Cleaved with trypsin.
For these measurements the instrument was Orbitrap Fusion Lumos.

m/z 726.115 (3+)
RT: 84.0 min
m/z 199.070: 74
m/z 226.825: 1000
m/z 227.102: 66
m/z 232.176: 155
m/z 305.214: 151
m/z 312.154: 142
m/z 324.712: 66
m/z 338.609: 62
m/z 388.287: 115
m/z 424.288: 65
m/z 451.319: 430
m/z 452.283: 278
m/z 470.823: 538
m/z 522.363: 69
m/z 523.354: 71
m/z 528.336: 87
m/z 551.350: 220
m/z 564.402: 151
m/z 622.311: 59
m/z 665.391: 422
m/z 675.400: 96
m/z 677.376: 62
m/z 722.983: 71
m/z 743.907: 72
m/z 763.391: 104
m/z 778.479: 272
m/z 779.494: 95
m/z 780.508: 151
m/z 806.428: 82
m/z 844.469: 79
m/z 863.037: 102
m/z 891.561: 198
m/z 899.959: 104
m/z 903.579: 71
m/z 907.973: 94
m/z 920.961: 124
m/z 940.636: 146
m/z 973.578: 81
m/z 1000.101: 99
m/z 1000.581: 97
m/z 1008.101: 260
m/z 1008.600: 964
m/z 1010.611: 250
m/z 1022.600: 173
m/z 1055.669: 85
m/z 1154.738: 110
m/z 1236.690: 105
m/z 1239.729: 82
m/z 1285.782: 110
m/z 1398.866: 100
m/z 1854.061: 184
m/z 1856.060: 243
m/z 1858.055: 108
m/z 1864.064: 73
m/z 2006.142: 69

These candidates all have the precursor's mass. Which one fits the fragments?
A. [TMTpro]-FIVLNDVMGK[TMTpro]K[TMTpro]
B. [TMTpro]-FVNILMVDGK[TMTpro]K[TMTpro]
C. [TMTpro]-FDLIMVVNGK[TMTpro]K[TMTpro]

The answer is [TMTpro]-FVNILMVDGK[TMTpro]K[TMTpro], option B.

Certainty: 0.99
Annotated peaks: 451.32 y1, 940.64 y3, 470.82 y3 2+, 1055.67 y4, 528.34 y4 2+, 1154.74 y5, 1285.78 y6, 1398.87 y7, 863.04 y10 2+, 452.28 b1, 551.35 b2, 665.39 b3, 778.48 b4, 891.56 b5, 1022.60 b6, 1236.69 b8, 424.29 a1, 523.35 a2, 305.21 whole tag